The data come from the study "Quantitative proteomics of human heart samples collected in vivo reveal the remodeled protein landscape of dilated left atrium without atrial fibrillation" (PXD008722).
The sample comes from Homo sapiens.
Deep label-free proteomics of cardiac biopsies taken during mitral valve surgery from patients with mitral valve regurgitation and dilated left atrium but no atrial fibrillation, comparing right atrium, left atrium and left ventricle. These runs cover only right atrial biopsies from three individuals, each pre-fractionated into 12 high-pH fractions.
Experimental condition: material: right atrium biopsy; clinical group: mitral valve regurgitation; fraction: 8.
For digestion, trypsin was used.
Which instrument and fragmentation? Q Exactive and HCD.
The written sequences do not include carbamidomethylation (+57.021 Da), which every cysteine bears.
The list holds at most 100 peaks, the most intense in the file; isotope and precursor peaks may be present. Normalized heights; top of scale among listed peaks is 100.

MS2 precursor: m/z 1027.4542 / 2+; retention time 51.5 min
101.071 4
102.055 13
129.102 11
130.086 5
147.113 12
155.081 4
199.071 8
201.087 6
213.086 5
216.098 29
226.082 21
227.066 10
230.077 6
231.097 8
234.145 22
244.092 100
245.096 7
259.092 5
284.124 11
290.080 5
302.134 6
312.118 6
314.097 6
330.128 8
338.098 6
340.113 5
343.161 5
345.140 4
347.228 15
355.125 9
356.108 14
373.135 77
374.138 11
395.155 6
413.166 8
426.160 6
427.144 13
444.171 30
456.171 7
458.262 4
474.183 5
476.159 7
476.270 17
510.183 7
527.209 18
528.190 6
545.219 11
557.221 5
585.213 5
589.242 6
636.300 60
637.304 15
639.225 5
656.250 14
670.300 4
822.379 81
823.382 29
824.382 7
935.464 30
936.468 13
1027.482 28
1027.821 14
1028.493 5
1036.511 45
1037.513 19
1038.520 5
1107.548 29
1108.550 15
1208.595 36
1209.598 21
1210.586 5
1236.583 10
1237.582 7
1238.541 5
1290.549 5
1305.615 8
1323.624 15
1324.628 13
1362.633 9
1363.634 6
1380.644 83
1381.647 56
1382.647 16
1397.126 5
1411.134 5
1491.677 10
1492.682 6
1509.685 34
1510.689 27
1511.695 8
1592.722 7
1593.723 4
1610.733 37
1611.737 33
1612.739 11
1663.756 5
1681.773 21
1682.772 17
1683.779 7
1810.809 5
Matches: {"NEEATEGDTATLWCELSK": 0.99}
Calculated mass: 2052.8946 Da
Share of listed intensity explained: 88%
Bonds covered: 16 of 17
Protein: Obscurin (OBSCN, Q5VST9)
Protein positions: 3722-3739
Taxon: Homo sapiens
Measured neutral mass: 2052.894 Da
Stretches of unproven order: N1-E2
Marked peaks: 244.092 -> b2, 1380.644 -> y12, 822.379 -> y6, 373.135 -> b3, 636.300 -> y5, 1381.647 -> y12 isotope, 1036.511 -> y8, 1610.733 -> y14, 1208.595 -> y10, 1509.685 -> y13, 1611.737 -> y14 isotope, 444.171 -> b4, 935.464 -> y7, 823.382 -> y6 isotope, 1107.548 -> y9, 216.098 -> a2, 1510.689 -> y13 isotope, 234.145 -> y2, 1681.773 -> y15, 1209.598 -> y10 isotope, 226.082 -> b2-H2O, 1037.513 -> y8 isotope, 527.209 -> b5-H2O, 476.270 -> y4, 1682.772 -> y15 isotope, 1382.647 -> y12 2nd isotope, 347.228 -> y3, 637.304 -> y5 isotope, 1323.624 -> y11, 1108.550 -> y9 isotope, 656.250 -> b6-H2O, 356.108 -> b3-NH3, 936.468 -> y7 isotope, 1324.628 -> y11 isotope, 427.144 -> b4-NH3, 102.055 -> immonium E, 147.113 -> y1, 129.102 -> y1-H2O, 284.124 -> int. EAT-H2O, 545.219 -> b5, 374.138 -> b3 isotope, 1612.739 -> y14 2nd isotope, 1491.677 -> y13-H2O, 227.066 -> b2-NH3, 1362.633 -> y12-H2O, 355.125 -> b3-H2O, 1511.695 -> y13 2nd isotope, 1305.615 -> y11-H2O, 330.128 -> int. EEA, 231.097 -> int. TE, 824.382 -> y6 2nd isotope, 1683.779 -> y15 2nd isotope, 476.159 -> int. WCE, 1592.722 -> y14-H2O, 245.096 -> b2 isotope, 312.118 -> int. EEA-H2O, 201.087 -> int. EA, 528.190 -> b5-NH3, 302.134 -> int. EAT, 1492.682 -> y13-H2O isotope, 1363.634 -> y12-H2O isotope, 426.160 -> b4-H2O, 589.242 -> int. LWCE, 1810.809 -> y16, 130.086 -> y1-NH3, 290.080 -> int. CE, 213.086 -> int. TE-H2O, 259.092 -> int. EE, 1663.756 -> y15-H2O, 1038.520 -> y8 2nd isotope, 458.262 -> y4-H2O, 1593.723 -> y14-H2O isotope, 345.140 -> a3